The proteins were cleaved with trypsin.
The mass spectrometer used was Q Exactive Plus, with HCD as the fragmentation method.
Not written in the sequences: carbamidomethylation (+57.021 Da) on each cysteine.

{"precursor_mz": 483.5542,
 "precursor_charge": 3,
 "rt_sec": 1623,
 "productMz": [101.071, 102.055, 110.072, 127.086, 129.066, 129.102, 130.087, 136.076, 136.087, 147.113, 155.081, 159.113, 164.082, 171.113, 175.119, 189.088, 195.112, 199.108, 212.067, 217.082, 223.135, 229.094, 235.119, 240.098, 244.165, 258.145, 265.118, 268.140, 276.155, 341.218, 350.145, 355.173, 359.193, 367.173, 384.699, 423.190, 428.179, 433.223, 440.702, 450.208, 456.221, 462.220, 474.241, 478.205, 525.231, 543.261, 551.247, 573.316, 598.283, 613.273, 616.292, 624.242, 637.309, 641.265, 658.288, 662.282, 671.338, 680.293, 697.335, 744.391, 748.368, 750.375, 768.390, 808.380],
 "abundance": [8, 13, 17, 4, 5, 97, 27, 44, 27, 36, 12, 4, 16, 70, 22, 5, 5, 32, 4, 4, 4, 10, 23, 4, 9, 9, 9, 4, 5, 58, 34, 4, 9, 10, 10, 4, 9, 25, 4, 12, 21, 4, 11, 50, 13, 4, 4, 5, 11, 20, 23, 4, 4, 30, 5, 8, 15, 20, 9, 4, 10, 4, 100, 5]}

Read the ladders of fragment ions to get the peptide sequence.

Precursor m/z 483.5542, charge 3+, neutral mass 1447.641 Da.

Series: y; read from: C-terminus; start: water plus a proton (19.018):
y1 147.113: +128.095 = K
y2 276.155: +129.042 = E
y3 423.190: +147.035 = M(+15.99)
y4 551.247: +128.057 = Q
y5 680.293: +129.046 = E
y6 808.380: +128.087 = K
MH+ exceeds the last y ion by 640.27, corresponding to unidentified residues

Reading from the N-terminal end, the b series starts at a proton (1.007):
b1 164.082: +163.075 = tentatively Y
b2 235.119: +71.037 = A
b3 350.145: +115.026 = D
b4 478.205: +128.060 = Q
b5 641.265: +163.060 = Y

Result: (163.075 Da)ADQYKEQM[Oxidation]EK, incomplete where a mass is shown.

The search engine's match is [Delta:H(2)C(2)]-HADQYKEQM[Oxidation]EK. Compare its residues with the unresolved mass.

[Delta:H(2)C(2)]-H accounts for the 163.075 gap (calc. 163.075).
Total: 1447.640 Da calculated, 1447.641 Da from the precursor.

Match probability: 0.90
Peak labels:
| m/z | ion |
|---|---|
| 129.102 | y1-18 |
| 478.205 | b4 |
| 136.076 | Y immonium |
| 147.113 | y1 |
| 350.145 | b3 |
| 641.265 | b5 |
| 136.087 | a1 |
| 130.087 | y1-17 |
| 235.119 | b2 |
| 616.292 | y5-64 |
| 613.273 | a5 |
| 680.293 | y5 |
| 110.072 | H immonium |
| 164.082 | b1 |
| 102.055 | E immonium |
| 450.208 | a4 |
| 367.173 | y8^3 |
| 359.193 | y3-64 |
| 258.145 | y2-18 |
| 101.071 | Q immonium |
| 662.282 | y5-18 |
| 808.380 | y6 |
| 276.155 | y2 |
| 440.702 | b7-18^2 |
| 624.242 | b5-17 |
| 423.190 | y3 |
| 744.391 | y6-64 |
| 551.247 | y4 |
| 462.220 | prec-64^3 |